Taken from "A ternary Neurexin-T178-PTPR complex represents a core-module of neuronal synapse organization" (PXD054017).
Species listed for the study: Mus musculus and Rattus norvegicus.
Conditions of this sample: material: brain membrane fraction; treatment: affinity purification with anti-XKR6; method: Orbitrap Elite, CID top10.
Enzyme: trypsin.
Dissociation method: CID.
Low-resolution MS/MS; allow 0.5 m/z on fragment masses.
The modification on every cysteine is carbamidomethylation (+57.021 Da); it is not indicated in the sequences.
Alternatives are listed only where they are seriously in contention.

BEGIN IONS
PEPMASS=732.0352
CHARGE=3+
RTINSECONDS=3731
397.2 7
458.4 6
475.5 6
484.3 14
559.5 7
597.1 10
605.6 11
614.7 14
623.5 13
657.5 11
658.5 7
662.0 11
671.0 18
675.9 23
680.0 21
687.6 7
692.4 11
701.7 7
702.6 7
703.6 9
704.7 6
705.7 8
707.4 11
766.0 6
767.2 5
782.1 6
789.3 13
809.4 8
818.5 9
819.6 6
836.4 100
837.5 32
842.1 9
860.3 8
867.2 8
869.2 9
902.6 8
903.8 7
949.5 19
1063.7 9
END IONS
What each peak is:
  397.2 y3+
  484.3 y4+
  836.4 y7+
  949.5 y8+
  475.5 y8++
  1063.7 y9+
  703.6 y12++
  869.2 y15++
  458.4 b4+
  559.5 b5+
  789.3 b7+
  902.6 b8+
  623.5 b11++
  680.0 b12++
  707.4 y6-H2O+
  809.4 y14-H2O++
  671.0 b12-H2O++
  818.5 y14++ or y7-H2O+
  837.5 y7+ 13C
What it could be:
- SKELTTEIDNNIE[Dehydrated]QISSYK: 0.65
- SKELTTEIDNNIEQIS[Dehydrated]SYK: 0.10
- none of these: 0.25
The fragments leave the site open.
Precursor neutral mass: 2193.084 Da